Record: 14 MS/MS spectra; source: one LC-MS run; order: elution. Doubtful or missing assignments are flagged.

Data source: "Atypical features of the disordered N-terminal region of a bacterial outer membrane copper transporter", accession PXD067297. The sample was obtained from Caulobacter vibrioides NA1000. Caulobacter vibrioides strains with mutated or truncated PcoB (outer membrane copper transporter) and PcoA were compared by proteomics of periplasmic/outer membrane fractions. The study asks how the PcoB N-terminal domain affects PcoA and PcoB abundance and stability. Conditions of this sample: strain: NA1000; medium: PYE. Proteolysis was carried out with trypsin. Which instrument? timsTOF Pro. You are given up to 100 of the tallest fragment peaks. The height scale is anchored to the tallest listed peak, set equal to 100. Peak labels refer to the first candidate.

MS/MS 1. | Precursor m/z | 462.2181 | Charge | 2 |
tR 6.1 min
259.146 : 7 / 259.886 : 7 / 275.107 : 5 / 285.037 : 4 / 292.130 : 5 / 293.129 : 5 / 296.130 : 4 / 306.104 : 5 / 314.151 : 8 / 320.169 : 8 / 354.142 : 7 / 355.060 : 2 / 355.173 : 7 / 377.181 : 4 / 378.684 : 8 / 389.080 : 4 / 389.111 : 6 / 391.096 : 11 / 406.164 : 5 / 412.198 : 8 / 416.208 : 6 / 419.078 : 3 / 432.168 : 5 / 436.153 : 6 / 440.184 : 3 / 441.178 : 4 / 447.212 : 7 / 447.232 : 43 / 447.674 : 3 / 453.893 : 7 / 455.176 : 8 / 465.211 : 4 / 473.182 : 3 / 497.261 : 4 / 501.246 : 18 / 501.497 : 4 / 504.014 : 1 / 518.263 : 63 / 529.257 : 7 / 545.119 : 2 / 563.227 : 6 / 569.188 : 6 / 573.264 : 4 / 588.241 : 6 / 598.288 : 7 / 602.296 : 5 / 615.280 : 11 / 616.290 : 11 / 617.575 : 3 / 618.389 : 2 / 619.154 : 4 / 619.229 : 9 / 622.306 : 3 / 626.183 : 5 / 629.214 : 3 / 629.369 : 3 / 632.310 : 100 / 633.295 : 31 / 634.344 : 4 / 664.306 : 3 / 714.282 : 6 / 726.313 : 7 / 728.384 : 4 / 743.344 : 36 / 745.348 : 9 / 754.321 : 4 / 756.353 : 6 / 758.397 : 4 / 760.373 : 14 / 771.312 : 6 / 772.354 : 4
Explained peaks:
275.107 → b2-NH3
292.130 → b2
406.164 → b3
447.232 → y5
501.246 → y6-NH3
518.263 → y6
588.241 → b6-NH3
615.280 → y7-NH3
632.310 → y7
743.344 → y8-NH3
760.373 → y8
Peptide: YQNAGASGR [95%]
Calculated mass: 922.4257 Da
Cleavages seen: 4 of 8
Stretches of unproven order: G5-R9

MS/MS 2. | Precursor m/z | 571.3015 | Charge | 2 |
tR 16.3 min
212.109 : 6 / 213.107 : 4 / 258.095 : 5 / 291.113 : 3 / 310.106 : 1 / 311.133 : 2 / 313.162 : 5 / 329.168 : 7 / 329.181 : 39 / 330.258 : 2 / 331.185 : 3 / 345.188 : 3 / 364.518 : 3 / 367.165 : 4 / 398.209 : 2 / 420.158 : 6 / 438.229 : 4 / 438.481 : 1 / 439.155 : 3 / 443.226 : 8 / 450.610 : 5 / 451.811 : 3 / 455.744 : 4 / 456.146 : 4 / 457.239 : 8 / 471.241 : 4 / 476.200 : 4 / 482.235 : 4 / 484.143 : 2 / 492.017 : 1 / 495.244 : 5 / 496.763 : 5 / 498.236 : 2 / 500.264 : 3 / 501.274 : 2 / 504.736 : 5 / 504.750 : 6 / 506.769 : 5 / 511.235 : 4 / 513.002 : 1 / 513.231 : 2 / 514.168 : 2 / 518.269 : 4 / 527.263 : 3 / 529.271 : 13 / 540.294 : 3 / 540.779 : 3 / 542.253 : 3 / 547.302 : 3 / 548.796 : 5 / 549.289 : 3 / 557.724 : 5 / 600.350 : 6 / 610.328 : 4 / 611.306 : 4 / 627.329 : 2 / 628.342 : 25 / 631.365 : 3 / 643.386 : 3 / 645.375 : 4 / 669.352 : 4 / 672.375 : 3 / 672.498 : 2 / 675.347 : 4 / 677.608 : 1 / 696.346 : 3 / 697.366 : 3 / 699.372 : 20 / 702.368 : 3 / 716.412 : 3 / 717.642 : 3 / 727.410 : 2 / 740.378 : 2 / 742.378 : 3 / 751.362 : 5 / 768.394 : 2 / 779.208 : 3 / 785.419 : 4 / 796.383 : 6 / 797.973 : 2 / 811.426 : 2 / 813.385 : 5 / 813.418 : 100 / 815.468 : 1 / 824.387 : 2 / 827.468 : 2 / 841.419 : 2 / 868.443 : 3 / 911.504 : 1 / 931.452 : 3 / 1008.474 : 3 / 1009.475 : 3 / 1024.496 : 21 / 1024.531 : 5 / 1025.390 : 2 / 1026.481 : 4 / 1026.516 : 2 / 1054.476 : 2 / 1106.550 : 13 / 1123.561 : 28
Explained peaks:
329.181 → y3
345.188 → b3
398.209 → b8-H2O^2
443.226 → y4
455.744 → b9^2
529.271 → b5
600.350 → a6
610.328 → b6-H2O
611.306 → b6-NH3
628.342 → b6
699.372 → b7
796.383 → b8-NH3
813.418 → b8
1024.531 → b10
Peptide: TRSPSVANPNV [99%]
Calculated mass: 1140.5887 Da
Cleavages seen: 7 of 10
Stretches of unproven order: T1-S3, P4-S5

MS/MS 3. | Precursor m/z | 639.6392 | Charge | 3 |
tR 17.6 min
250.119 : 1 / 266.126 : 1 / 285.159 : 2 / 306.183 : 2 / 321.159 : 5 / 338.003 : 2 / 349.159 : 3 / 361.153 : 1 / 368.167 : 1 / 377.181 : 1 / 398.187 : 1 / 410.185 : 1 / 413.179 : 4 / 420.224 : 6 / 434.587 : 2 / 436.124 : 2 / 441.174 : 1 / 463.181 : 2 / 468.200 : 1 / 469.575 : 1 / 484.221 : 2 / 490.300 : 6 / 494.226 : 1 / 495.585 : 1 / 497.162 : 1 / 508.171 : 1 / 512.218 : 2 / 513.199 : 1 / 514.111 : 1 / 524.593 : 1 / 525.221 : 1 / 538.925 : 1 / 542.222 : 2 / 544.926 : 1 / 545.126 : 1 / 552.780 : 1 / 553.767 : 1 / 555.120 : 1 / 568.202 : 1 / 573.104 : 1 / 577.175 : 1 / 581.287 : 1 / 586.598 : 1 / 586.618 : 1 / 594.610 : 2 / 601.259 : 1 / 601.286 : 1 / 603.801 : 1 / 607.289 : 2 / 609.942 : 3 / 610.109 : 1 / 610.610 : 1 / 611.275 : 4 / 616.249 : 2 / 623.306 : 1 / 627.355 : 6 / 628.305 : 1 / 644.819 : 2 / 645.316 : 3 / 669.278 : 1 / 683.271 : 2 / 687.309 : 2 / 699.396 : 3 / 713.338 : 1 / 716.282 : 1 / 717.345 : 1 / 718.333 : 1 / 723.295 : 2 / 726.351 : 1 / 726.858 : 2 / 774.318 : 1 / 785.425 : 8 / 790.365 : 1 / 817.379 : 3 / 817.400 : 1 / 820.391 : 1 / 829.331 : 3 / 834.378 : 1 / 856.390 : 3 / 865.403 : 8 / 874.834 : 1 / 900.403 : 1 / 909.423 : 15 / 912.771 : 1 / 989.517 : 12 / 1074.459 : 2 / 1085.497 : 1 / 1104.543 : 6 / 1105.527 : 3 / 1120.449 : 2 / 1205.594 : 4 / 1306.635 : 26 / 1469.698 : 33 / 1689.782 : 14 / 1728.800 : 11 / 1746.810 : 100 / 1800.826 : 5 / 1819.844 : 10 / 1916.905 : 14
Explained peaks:
285.159 → b4
441.174 → int GGYY
490.300 → y4
552.780 → y10^2
611.275 → b6
627.355 → y5
644.819 → y12-H2O^2
645.316 → y12-NH3^2
726.351 → y13-H2O^2
726.858 → y13-H2O^2 isotope
785.425 → y7
865.403 → y16-NH3^2
909.423 → y17^2
989.517 → y9
1104.543 → y10
1205.594 → y11
1306.635 → y12
1469.698 → y13
1689.782 → y15
1728.800 → y16-H2O
1746.810 → y16
1800.826 → y17-NH3
1916.905 → parent
Peptide: VAGGYYTTDGFSAHK[Carbamidomethyl]TGK [65%]; alternatively VAGGYYTTDGFSAHKTGK[Carbamidomethyl] [5%]

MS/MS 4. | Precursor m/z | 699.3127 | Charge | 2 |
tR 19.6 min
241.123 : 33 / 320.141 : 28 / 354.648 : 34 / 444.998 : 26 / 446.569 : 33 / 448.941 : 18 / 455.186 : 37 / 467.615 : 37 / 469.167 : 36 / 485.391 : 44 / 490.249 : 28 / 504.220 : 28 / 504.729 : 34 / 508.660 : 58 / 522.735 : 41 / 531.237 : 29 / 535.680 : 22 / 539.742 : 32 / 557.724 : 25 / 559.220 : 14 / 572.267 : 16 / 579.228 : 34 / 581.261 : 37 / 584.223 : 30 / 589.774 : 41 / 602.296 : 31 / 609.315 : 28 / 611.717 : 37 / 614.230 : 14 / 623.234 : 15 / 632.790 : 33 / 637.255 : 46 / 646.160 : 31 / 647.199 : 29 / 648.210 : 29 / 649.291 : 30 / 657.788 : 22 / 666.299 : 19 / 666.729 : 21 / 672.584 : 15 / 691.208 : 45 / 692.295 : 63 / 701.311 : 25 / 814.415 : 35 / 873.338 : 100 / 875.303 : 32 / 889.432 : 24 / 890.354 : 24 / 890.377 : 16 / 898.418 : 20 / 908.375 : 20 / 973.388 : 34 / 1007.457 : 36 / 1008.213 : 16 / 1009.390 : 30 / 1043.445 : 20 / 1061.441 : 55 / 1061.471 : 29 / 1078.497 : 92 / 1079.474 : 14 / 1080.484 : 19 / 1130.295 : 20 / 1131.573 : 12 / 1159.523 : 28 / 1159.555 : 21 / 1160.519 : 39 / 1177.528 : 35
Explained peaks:
320.141 → y3
490.249 → y5
890.354 → b8-H2O
908.375 → b8
1007.457 → b9
1061.441 → b10-NH3
1078.497 → b10
1159.523 → b11-H2O
1160.519 → b11-NH3
1177.528 → b11
Peptide: TYNNEANTVAVSD [40%]

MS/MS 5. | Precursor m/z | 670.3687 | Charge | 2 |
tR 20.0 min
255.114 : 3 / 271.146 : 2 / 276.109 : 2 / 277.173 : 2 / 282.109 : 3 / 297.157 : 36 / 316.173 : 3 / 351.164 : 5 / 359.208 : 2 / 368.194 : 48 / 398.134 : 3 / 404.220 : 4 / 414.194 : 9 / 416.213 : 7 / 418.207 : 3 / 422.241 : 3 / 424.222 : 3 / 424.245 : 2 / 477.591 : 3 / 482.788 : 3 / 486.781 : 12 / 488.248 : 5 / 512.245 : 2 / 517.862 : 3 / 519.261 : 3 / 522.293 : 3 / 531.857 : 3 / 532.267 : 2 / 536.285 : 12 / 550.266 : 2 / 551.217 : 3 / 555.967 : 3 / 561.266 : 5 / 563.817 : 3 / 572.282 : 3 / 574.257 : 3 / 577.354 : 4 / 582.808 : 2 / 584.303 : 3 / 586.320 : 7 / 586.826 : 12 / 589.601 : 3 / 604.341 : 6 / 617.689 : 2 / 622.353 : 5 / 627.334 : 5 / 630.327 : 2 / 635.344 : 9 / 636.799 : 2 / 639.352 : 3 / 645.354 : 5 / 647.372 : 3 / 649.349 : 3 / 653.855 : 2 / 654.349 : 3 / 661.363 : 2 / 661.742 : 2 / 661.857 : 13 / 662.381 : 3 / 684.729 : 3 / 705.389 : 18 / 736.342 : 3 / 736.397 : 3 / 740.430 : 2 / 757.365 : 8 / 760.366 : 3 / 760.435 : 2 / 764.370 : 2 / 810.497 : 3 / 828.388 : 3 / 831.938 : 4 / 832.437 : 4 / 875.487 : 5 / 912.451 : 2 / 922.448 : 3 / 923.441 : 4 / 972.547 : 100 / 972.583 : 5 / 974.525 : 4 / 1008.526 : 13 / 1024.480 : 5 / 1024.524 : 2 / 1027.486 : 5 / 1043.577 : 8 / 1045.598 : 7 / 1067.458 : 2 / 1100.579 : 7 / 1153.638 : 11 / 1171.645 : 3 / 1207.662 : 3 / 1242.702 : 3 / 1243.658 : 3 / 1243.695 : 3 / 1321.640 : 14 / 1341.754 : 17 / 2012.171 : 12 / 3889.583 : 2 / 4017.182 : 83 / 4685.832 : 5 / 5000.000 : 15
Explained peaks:
297.157 → b3
351.164 → b4-NH3
368.194 → b4
404.220 → y4
486.781 → y10^2
488.248 → y5-NH3
519.261 → b6-NH3
522.293 → y11^2
536.285 → b6
586.320 → y12^2
604.341 → y6
635.344 → b7
661.363 → parent-H2O^2
661.857 → parent-NH3^2
705.389 → y7
736.397 → b8
875.487 → y9
972.547 → y10
1043.577 → y11
1153.638 → y12-H2O
1171.645 → y12
1242.702 → y13
1243.695 → y13 isotope
Peptide: PAQAPAVTVTAGTR [99%]
Calculated mass: 1338.7256 Da
Cleavages seen: 9 of 13
Stretches of unproven order: V9-T10, A11-R14

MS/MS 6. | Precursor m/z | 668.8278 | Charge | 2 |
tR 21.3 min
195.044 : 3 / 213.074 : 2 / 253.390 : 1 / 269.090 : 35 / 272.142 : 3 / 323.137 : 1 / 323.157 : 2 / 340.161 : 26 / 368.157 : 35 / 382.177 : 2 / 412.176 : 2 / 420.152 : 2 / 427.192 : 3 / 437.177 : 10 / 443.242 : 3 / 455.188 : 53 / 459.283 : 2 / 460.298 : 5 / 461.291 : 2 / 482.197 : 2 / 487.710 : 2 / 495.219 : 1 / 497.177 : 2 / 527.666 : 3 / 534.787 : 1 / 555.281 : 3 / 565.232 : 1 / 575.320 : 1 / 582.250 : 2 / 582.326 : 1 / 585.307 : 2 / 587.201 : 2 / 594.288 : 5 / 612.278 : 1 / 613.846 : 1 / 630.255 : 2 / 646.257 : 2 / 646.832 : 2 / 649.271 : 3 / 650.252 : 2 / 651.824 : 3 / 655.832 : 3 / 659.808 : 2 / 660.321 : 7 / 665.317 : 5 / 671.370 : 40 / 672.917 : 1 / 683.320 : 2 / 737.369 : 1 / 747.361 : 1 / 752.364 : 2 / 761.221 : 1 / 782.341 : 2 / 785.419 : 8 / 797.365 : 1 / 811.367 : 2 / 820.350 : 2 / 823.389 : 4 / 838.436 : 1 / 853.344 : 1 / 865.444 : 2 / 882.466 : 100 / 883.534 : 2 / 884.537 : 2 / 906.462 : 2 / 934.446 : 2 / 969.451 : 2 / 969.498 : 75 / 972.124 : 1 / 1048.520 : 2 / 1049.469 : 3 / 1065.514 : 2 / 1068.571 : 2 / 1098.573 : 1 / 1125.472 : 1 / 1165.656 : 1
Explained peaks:
269.090 → b3
340.161 → a4
368.157 → b4
427.192 → a5
437.177 → b5-H2O
455.188 → b5
459.283 → y5
495.219 → int PNPDA
534.787 → y11^2
594.288 → int PNPDAV
660.321 → parent-NH3^2
671.370 → y7
785.419 → y8
865.444 → y9-NH3
882.466 → y9
969.498 → y10
1068.571 → y11
Peptide: N[Ammonia-loss]NGVSPNPDAVAAK [20%]; alternatively NN[Ammonia-loss]GVSPNPDAVAAK [20%]

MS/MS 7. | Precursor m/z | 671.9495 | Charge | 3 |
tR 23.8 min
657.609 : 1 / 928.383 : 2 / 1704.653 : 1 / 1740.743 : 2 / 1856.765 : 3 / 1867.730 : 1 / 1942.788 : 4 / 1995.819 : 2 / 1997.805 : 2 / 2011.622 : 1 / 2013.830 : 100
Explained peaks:
928.383 → y17^2
1704.653 → b17
1740.743 → y16
1867.730 → b18
1942.788 → y18
2013.830 → parent
Peptide: ASDAETEATQNAAGTTFYK, carrying a potassium ion in place of a proton (+37.956 Da) at an undetermined site [40%]

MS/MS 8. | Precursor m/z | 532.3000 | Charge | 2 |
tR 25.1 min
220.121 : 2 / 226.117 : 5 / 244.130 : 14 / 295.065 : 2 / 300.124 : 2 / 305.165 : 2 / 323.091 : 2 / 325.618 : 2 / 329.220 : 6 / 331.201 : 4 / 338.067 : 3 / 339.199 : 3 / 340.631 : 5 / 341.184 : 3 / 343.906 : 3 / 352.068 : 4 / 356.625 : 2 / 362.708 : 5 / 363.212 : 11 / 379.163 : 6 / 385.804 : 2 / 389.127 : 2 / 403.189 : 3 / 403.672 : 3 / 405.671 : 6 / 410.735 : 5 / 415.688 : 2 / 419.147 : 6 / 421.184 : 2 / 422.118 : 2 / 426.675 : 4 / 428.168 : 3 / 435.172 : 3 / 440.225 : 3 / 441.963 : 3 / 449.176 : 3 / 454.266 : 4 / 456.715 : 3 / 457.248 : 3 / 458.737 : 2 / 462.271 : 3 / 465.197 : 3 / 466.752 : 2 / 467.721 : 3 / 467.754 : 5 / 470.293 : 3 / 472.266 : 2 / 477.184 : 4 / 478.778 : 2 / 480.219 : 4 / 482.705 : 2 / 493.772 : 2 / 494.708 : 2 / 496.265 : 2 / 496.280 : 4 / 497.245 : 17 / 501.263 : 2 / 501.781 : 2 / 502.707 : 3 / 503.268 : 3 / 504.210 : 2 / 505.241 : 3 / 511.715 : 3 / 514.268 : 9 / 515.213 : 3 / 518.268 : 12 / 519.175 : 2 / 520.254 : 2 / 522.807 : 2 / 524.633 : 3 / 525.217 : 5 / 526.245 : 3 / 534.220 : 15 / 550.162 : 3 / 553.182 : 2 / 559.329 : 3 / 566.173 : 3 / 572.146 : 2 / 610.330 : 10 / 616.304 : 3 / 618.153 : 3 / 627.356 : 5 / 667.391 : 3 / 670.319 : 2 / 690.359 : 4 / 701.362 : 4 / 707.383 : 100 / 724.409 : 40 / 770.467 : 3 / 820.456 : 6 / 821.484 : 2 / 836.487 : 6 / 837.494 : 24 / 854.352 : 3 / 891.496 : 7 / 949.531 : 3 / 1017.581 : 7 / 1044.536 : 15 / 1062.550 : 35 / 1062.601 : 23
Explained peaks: nothing assigned
Peptide: unidentified

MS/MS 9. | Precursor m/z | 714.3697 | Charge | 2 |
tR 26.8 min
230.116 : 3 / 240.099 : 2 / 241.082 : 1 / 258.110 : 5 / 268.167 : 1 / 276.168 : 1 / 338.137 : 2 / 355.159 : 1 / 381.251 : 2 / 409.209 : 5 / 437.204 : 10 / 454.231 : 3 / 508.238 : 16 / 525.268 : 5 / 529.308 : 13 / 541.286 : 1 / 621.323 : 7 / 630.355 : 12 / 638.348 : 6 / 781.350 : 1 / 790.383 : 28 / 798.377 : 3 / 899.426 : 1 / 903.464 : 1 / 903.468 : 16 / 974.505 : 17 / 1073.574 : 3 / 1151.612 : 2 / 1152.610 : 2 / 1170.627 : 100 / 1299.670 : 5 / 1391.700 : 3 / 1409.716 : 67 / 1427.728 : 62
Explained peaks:
230.116 → a2
240.099 → b2-H2O
241.082 → b2-NH3
258.110 → b2
268.167 → int PVA
276.168 → y2
338.137 → b3-NH3
355.159 → b3
381.251 → int PVAL
437.204 → b4-NH3
454.231 → b4
508.238 → b5-NH3
525.268 → b5
529.308 → y5
621.323 → b6-NH3
630.355 → y6
638.348 → b6
781.350 → b7-NH3
790.383 → y7
798.377 → b7
899.426 → b8
903.468 → y8
974.505 → y9
1073.574 → y10
1152.610 → y11-H2O
1170.627 → y11
1299.670 → y12
1427.728 → parent
Peptide: QQ[Deamidated]PVALC[Carbamidomethyl]TPGVTR [99%]
Calculated mass: 1426.7238 Da
Cleavages seen: 9 of 12
Stretches of unproven order: P9-V11, T12-R13

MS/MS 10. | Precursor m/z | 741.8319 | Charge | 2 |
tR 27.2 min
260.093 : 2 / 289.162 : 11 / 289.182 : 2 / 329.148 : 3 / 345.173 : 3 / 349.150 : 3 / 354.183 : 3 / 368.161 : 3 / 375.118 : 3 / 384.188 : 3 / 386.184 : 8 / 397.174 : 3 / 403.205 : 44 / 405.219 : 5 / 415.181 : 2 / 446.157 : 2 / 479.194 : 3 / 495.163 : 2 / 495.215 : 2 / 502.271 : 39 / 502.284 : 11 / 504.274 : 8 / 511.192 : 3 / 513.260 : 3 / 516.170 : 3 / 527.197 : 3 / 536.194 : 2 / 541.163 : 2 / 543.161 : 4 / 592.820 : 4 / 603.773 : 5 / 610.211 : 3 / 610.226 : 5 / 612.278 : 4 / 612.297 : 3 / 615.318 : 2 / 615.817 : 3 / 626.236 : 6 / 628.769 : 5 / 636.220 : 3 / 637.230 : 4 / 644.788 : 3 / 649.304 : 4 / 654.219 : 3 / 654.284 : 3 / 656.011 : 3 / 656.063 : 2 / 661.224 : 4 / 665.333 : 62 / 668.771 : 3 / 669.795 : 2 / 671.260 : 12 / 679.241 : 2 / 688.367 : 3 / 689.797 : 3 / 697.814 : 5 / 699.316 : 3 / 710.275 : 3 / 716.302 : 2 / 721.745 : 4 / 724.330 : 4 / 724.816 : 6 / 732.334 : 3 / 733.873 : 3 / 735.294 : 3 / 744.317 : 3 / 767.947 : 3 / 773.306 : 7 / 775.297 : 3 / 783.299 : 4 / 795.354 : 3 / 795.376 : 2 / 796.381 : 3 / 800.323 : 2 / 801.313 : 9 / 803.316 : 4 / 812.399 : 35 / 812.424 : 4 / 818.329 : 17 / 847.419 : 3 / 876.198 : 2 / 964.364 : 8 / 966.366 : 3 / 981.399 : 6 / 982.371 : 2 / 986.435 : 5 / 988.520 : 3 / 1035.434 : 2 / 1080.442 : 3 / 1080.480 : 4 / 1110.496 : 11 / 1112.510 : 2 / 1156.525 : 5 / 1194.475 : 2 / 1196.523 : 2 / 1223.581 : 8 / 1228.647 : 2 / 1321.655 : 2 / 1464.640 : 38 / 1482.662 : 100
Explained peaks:
289.162 → y2
349.150 → int SNF
386.184 → y3-NH3
403.205 → y3
502.271 → y4
603.773 → y10-NH3^2
612.297 → y10^2
665.333 → y5
669.795 → y11^2
671.260 → b7
689.797 → y12-NH3^2
795.376 → y6-NH3
800.323 → b8-H2O
801.313 → b8-NH3
812.399 → y6
818.329 → b8
964.364 → b9-NH3
981.399 → b9
1080.480 → b10
1110.496 → y9
1223.581 → y10
1482.662 → parent
Peptide: SGDLD[Dehydrated]SNFYVNNR [50%]; alternatively SGDLDS[Dehydrated]NFYVNNR [35%]

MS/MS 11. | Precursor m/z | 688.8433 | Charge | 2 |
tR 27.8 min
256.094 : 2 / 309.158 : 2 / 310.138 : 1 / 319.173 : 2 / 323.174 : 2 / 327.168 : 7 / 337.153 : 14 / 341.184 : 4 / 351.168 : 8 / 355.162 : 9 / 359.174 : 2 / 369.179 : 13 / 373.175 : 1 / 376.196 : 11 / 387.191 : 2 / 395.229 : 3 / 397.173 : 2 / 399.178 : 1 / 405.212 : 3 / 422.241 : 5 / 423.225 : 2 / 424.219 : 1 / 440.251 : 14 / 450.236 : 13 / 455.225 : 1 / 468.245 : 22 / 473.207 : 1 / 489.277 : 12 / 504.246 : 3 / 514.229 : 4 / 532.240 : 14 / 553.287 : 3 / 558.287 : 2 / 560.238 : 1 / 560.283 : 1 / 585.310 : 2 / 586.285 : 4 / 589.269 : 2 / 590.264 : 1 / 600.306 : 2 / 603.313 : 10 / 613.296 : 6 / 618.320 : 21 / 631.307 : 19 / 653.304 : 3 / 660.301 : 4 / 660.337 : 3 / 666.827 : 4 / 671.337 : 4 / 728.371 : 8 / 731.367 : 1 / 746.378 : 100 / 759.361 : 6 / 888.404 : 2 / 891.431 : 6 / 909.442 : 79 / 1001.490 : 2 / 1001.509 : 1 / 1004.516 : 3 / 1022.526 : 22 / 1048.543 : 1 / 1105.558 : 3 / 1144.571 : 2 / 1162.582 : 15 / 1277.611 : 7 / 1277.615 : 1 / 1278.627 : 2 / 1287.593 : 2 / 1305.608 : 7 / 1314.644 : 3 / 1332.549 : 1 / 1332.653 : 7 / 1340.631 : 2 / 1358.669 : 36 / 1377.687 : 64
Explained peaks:
256.094 → int DGT[Dehydrated]
319.173 → y3
327.168 → a4
337.153 → b4-H2O
355.162 → b4
369.179 → int DGT[Dehydrated]L
376.196 → y4
405.212 → int LYGA
440.251 → a5
450.236 → b5-H2O
455.225 → y9^2
468.245 → b5
489.277 → y5
553.287 → y11^2
600.306 → y6-H2O
603.313 → a6
613.296 → b6-H2O
618.320 → y6
631.307 → b6
728.371 → y8-H2O
731.367 → a8
746.378 → y8
759.361 → b8
888.404 → b9
891.431 → y9-H2O
909.442 → y9
1001.490 → b10
1004.516 → y10-H2O
1022.526 → y10
1105.558 → y11
1144.571 → y12-H2O
1162.582 → y12
1277.611 → y13
Peptide: VDGT[Dehydrated]LYGAELGGSR [90%]
Calculated mass: 1375.6732 Da
Cleavages seen: 10 of 13
Stretches of unproven order: G7-A8, G12-R14

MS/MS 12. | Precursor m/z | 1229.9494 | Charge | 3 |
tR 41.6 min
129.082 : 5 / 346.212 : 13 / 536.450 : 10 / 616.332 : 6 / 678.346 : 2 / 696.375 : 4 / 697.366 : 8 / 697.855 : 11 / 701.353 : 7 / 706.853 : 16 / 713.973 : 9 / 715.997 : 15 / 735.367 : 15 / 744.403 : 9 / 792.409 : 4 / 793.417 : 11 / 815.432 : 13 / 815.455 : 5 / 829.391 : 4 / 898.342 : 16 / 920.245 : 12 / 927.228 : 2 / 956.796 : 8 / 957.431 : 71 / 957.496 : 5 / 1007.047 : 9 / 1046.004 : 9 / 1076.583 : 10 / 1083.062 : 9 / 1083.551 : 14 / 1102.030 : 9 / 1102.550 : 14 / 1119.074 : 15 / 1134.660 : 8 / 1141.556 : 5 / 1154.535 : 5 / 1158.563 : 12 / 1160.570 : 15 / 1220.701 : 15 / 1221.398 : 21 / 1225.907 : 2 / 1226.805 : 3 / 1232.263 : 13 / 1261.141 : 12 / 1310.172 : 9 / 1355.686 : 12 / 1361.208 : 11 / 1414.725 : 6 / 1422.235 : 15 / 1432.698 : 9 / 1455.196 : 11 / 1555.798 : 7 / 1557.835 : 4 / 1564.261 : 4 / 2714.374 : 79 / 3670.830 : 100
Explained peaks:
346.212 → y3
616.332 → y6
678.346 → y14^2
697.855 → y15-H2O^2
706.853 → y15^2
735.367 → y16^2
744.403 → y7
815.432 → y8
1141.556 → y12-H2O
1355.686 → y14
2714.374 → y29
Peptide: SSSPPELM[Oxidation]GAPPPSTAPAQDGLLGGPVADASAQAQAQAK selected as M+1 [30%]; alternatively SSSPPELMGAP[Oxidation]PPSTAPAQDGLLGGPVADASAQAQAQAK selected as M+1 [5%]; alternatively SSSPPELMGAPP[Oxidation]PSTAPAQDGLLGGPVADASAQAQAQAK selected as M+1 [5%]; alternatively SSSPPELMGAPPP[Oxidation]STAPAQDGLLGGPVADASAQAQAQAK selected as M+1 [5%]

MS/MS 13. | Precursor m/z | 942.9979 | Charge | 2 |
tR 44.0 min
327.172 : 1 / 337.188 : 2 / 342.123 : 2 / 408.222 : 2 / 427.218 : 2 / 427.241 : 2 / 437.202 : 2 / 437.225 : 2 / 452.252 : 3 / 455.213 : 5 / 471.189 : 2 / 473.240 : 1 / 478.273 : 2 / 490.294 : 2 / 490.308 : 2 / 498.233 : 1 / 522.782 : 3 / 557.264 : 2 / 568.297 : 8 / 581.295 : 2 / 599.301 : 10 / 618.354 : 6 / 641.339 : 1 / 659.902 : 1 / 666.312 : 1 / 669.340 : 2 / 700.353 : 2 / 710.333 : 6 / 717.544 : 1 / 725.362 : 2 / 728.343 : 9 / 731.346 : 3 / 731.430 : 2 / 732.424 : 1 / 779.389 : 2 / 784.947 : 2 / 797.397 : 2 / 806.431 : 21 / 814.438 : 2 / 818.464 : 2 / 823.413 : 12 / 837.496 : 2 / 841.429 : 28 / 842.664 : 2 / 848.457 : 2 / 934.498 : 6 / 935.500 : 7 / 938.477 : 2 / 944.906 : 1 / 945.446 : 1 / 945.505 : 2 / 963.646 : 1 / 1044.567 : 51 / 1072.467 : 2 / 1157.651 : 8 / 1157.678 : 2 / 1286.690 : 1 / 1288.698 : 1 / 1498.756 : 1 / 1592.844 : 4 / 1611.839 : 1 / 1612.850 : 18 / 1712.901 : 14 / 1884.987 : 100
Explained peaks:
427.218 → int TPVE
452.252 → b5-H2O
455.213 → int PVEE
490.294 → y4
522.782 → y9^2
568.297 → int PVEEI
581.295 → b6-H2O
599.301 → b6
618.354 → y5
700.353 → a7
710.333 → b7-H2O
728.343 → b7
731.430 → y6
806.431 → y14^2
818.464 → y7
823.413 → b8-H2O
841.429 → b8
934.498 → parent-NH3^2
938.477 → b9
1044.567 → y9
1157.651 → y10
1286.690 → y11
1611.839 → y14
1712.901 → y15
1884.987 → parent
Peptide: TATPVEEIPQ[Deamidated]SIQTLTR [98%]
Calculated mass: 1883.9840 Da
Cleavages seen: 10 of 16
Stretches of unproven order: T1-A2, P4-E6, T14-R17

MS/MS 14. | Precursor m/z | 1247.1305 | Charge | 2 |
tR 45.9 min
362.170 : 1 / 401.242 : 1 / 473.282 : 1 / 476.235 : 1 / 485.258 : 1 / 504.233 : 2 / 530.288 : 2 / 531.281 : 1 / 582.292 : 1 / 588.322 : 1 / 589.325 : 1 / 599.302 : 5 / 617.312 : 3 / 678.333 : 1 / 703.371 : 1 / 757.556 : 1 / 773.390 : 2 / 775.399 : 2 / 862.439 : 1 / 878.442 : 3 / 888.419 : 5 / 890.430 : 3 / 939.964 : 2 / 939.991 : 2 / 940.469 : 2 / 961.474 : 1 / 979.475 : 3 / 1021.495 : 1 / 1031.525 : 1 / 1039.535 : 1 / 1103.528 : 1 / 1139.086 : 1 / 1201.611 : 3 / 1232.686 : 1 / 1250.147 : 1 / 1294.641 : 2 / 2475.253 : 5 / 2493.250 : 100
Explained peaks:
473.282 → y4
530.288 → b5
599.302 → b6-H2O
617.312 → b6
773.390 → y7
888.419 → y8
890.430 → y16^2
1139.086 → y21^2
1201.611 → y11
2493.250 → parent
Peptide: TDSLLSPYTSNIVTLDANN[Deamidated]NIAR [50%]; alternatively TDSLLSPYTSNIVTLDAN[Deamidated]NNIAR [35%]